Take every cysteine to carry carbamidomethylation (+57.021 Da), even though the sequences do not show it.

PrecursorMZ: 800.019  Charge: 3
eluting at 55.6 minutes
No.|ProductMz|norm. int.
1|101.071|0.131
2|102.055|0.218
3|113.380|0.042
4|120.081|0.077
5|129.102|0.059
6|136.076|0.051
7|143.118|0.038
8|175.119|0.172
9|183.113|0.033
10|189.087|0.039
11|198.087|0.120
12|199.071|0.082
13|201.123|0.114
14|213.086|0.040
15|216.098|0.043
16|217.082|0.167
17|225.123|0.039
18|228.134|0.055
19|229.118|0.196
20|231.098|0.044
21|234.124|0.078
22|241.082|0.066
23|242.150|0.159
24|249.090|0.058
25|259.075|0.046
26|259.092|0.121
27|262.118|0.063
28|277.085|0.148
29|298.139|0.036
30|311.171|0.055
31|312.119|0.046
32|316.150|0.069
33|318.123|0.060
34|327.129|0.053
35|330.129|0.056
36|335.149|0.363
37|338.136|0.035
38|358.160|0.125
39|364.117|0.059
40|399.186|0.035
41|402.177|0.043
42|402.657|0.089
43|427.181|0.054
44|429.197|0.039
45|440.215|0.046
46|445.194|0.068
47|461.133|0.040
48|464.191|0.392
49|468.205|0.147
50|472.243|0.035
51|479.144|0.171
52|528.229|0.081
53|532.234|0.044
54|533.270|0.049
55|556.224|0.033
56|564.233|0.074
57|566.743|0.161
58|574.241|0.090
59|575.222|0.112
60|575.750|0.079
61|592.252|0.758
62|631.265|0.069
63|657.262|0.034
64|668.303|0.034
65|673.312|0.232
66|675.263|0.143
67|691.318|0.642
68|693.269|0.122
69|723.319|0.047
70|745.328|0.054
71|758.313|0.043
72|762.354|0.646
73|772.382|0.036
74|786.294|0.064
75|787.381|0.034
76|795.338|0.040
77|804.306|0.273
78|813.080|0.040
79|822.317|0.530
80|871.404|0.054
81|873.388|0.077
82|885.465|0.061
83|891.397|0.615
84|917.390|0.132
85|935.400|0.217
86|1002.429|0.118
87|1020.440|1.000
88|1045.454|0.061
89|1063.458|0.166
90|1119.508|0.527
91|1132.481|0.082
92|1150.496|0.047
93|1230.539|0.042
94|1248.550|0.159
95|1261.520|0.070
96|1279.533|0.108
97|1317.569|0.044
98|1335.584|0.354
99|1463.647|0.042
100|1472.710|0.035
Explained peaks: 101.071 [immonium Q], 102.055 [immonium E], 175.119 [y1+], 189.087 [internal ES-CO], 198.087 [internal QS-H2O], 199.071 [internal ES-H2O], 201.123 [internal DL-CO], 213.086 [b2-CH4SO+], 216.098 [internal QS], 217.082 [internal ES], 228.134 [internal VQ], 229.118 [internal DL], 231.098 [internal TQ[Deamidated]], 241.082 [internal EE-H2O], 242.150 [internal LQ], 249.090 [a2+], 259.075 [b2-H2O+], 259.092 [internal EE], 277.085 [b2+], 298.139 [internal SDL-H2O], 312.119 [internal EEA-H2O], 316.150 [internal SDL], 318.123 [y2-NH3+], 330.129 [internal EEA], 335.149 [y2+], 358.160 [internal EVE], 364.117 [b3+], 429.197 [internal VEEA], 445.194 [internal ESDL], 461.133 [b4-H2O+], 464.191 [y3+], 479.144 [b4+], 528.229 [b5-CH4SO+], 574.241 [y4-H2O+], 575.222 [y4-NH3+], 592.252 [y4+], 673.312 [y5-H2O+], 675.263 [b6-H2O+], 691.318 [y5+], 693.269 [b6+], 723.319 [y12-H2O++], 745.328 [y6-NH3+], 762.354 [y6+], 804.306 [b7-H2O+], 822.317 [b7+], 871.404 [b8-CH4SO+], 873.388 [y7-H2O+], 891.397 [y7+], 917.390 [b8-H2O+], 935.400 [b8+], 1002.429 [y8-H2O+], 1020.440 [y8+], 1045.454 [b9-H2O+], 1063.458 [b9+], 1119.508 [y9+], 1132.481 [b10-H2O+], 1150.496 [b10+], 1230.539 [y10-H2O+], 1248.550 [y10+], 1261.520 [b11-H2O+], 1279.533 [b11+], 1317.569 [y11-H2O+], 1335.584 [y11+], 1463.647 [y12+]
Call: M[Oxidation]ESDLTQ[Deamidated]LQSEVEEAVQECR
Conf.: very high
Chemical formula: C95H156N26O42S2
Calculated monoisotopic mass: 2397.0312 Da
Share of listed intensity explained: 85%
Backbone bonds with an ion: 17 of 19
Protein: Myosin-6 (MYH6, P13533)
Taxon: Homo sapiens
Stretches of unproven order: M1-E2, L5-T6

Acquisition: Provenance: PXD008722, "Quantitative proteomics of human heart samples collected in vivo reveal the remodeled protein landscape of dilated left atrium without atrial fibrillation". The sample was prepared from Homo sapiens. The sample: material: right atrium biopsy; clinical group: mitral valve regurgitation; fraction: 1. The digesting enzyme was trypsin. Tandem mass spectra were obtained on Q Exactive by means of HCD fragmentation.